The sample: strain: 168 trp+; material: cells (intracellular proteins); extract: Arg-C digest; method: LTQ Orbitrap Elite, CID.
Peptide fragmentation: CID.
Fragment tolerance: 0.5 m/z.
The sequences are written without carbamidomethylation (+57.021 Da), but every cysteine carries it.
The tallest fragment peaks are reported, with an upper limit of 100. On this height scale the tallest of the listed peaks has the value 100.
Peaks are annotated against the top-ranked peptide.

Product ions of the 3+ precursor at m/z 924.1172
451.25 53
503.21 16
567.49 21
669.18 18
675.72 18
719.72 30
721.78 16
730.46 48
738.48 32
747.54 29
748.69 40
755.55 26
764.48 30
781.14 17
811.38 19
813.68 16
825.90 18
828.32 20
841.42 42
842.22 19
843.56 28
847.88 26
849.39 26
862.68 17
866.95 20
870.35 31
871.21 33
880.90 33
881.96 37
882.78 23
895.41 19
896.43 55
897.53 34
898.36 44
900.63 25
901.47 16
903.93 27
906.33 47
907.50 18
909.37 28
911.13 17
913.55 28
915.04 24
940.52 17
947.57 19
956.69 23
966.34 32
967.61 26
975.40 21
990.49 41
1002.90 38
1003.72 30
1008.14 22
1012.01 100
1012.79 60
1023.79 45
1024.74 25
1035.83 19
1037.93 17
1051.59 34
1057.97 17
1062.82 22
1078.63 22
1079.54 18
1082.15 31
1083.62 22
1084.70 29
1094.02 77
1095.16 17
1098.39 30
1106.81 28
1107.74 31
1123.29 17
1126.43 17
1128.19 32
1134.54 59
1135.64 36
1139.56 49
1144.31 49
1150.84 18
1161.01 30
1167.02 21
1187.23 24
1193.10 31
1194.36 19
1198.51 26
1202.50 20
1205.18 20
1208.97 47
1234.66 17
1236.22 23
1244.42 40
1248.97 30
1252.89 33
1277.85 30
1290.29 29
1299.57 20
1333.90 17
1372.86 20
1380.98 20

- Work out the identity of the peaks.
  y3 = 451.25 | b6-H2O = 567.49 | y12++ = 747.54 | y14++ = 870.35 | y7 = 896.43 | y7 iso1 = 897.53 | y17++ = 1012.01 | y18++ = 1094.02 | y9 = 1139.56 | y19++ = 1144.31 | b21++ = 1161.01 | y20++ = 1208.97 | y21++ = 1244.42 | b12 = 1277.85

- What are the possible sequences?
  GILAETYPSVFVIQLDQDENSFER, probability 0.99

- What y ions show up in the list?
  y3, y7, y9, y12, y14, y17, y18, y19, y20 and y21.

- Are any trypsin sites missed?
  No.